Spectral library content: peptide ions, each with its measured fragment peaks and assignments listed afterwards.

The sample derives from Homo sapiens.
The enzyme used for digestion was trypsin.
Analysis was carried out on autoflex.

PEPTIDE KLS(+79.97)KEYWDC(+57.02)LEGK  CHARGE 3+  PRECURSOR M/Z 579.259
```text
[279.145,44]
[303.646,40] = y5^2
[304.648,49]
[315.164,55] = y3-H2O
[333.169,42] = y3
[403.160,45] = C(+57.02)LE internal
[413.731,37]
[414.222,48]
[437.237,35]
[437.247,37]
[440.304,35]
[445.248,141]
[446.259,43] = y4
[450.731,114]
[454.205,45] = y7^2
[459.243,49] = b7-H3PO4^2
[465.174,39] = YWD internal
[484.641,41]
[494.235,177]
[508.230,88] = b7^2
[508.243,37]
[516.759,182] = b8-H3PO4^2
[535.734,53] = y8^2
[540.603,36]
[540.925,282]
[546.602,1000] = precursor-H3PO4^3
[552.605,68]
[565.744,76] = b8^2
[568.347,62] = b5-H3PO4
[573.586,292] = precursor-NH3^3
[576.262,36]
[581.812,54]
[583.286,35]
[588.265,35]
[592.250,48]
[606.289,324] = y5
[616.307,36]
[631.302,38]
[645.764,72] = b9^2
[648.324,52]
[649.312,42]
[653.811,35]
[665.304,35]
[689.802,35]
[698.800,113] = y11-H3PO4^2
[703.304,52] = y6-H2O
[704.266,37]
[708.839,46]
[712.801,54]
[713.392,43]
[715.372,45]
[717.838,135] = b11-H3PO4^2
[721.313,734] = y6
[731.407,61] = b6-H3PO4
[733.413,37]
[753.819,37]
[755.350,294] = y12-H3PO4^2
[766.823,65] = b11^2
[768.837,58]
[769.856,36]
[829.372,54] = b6
[907.392,306] = y7
[1070.470,83] = y8
[1071.446,35]
```
Confidence: firm, 99%

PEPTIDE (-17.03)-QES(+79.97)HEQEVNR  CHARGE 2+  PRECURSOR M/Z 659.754
```text
[254.122,11]
[273.178,11]
[287.052,12]
[336.139,11]
[342.164,12]
[388.227,32] = y3
[389.241,15]
[419.160,39]
[419.172,17]
[437.178,11]
[437.663,18]
[447.170,28] = b4-H3PO4
[469.264,15]
[511.271,23]
[516.277,21]
[523.013,12]
[540.215,25]
[545.139,23] = b4
[545.769,19]
[552.253,23]
[572.232,13]
[576.198,24] = b5-H3PO4
[581.755,17]
[588.254,11]
[588.755,16]
[601.759,49]
[602.252,73]
[602.272,20]
[602.750,119]
[603.310,14]
[603.767,14]
[610.247,13]
[610.309,16]
[610.765,1000] = precursor-H3PO4^2
[611.296,14]
[611.815,16]
[612.798,21]
[619.775,31]
[621.275,16]
[623.731,14]
[628.300,13] = y5-NH3
[630.261,13]
[630.309,11]
[637.809,15]
[638.837,14]
[645.326,71] = y5
[645.345,14]
[650.743,14] = precursor-H2O^2
[651.240,21] = precursor-NH3^2
[651.254,11]
[651.750,57]
[652.233,13]
[661.797,17]
[674.180,52] = b5
[704.263,46] = b6-H3PO4
[757.371,14]
[767.328,11]
[774.371,106] = y6
[777.386,11]
[784.369,19]
[802.246,44] = b6
[803.236,13]
[845.432,11]
[932.361,17] = b8-H3PO4
```
Confidence: firm, 99%